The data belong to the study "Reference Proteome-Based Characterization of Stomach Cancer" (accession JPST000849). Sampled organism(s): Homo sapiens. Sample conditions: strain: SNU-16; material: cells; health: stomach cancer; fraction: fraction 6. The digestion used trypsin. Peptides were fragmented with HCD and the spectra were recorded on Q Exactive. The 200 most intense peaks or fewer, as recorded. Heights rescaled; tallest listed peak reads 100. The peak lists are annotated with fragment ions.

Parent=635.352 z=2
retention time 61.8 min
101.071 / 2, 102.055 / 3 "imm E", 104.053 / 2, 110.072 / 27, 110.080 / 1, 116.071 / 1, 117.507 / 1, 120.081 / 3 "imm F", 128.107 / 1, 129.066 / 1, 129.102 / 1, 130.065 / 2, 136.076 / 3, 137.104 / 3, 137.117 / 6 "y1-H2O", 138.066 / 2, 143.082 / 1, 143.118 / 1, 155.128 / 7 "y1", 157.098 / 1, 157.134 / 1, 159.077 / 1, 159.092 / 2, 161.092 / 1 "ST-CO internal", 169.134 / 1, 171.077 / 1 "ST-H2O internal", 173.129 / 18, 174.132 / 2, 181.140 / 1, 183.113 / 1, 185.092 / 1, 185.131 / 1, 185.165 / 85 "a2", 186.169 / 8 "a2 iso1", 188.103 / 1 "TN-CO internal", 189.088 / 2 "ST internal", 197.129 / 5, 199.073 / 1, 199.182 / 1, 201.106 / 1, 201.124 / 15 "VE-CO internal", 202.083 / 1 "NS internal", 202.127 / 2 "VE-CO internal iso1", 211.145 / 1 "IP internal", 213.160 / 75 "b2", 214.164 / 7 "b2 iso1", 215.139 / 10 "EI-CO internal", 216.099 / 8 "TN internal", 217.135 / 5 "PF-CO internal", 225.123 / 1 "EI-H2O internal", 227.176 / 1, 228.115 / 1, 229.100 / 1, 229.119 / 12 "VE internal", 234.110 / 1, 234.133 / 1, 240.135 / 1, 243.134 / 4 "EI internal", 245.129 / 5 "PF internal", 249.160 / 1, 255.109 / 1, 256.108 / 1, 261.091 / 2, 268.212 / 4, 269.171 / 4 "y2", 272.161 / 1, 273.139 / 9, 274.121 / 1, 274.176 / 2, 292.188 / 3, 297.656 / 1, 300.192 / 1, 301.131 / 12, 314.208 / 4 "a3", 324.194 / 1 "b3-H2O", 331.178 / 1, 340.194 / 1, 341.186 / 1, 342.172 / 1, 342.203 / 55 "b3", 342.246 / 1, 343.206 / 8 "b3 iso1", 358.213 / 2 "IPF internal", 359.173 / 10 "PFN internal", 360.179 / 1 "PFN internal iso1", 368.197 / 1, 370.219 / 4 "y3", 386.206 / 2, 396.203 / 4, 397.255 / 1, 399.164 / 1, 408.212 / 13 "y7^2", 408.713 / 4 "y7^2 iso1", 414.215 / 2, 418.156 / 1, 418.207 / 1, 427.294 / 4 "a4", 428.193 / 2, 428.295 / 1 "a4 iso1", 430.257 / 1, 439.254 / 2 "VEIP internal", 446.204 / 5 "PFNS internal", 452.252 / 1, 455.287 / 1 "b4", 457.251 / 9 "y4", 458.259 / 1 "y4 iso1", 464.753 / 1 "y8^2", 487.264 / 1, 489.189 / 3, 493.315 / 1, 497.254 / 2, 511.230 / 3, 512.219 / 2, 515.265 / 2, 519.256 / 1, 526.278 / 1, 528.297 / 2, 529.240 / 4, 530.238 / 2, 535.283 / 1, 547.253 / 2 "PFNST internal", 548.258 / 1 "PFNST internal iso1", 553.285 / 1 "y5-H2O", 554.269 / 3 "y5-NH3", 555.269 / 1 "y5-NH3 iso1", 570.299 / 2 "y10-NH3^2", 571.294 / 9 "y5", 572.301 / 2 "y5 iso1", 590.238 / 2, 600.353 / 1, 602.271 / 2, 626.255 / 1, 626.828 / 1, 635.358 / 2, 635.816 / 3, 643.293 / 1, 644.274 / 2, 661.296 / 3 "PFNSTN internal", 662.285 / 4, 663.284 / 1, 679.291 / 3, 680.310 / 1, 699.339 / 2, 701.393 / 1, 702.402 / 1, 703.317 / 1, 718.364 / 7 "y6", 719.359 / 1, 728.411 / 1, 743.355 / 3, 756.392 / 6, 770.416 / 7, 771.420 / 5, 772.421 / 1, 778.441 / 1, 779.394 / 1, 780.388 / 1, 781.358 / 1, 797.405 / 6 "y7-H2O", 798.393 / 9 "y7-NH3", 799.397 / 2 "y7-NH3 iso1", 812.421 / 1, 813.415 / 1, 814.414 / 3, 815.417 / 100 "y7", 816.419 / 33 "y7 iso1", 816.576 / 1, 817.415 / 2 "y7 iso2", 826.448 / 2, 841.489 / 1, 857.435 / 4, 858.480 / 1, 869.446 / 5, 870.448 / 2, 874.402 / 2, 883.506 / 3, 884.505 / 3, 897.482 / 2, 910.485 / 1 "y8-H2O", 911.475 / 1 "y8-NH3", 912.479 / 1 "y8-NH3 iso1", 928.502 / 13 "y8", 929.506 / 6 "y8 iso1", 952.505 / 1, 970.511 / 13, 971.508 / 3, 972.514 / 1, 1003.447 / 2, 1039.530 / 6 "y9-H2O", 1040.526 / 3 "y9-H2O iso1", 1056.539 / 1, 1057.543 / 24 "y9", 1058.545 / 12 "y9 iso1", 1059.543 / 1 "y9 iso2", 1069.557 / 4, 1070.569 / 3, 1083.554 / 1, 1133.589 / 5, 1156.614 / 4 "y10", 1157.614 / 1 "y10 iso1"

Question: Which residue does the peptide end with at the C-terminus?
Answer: The residue is lysine (K).

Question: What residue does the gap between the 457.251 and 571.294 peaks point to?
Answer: They sit 114.043 apart, and that matches asparagine (N) (residue mass 114.043).

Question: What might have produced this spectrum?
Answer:
  IVEIPFNSTNK(+8.01): 0.99

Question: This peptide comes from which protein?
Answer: Sodium/potassium-transporting ATPase subunit alpha-1 (ATP1A1, P05023), residues 477 to 487.

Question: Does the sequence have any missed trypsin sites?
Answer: Zero missed sites.

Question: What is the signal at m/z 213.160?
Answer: m/z 213.160 is due to b2, that is, the first 2 residues (IV), charge 1+.

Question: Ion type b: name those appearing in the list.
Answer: b2, b3 and b4.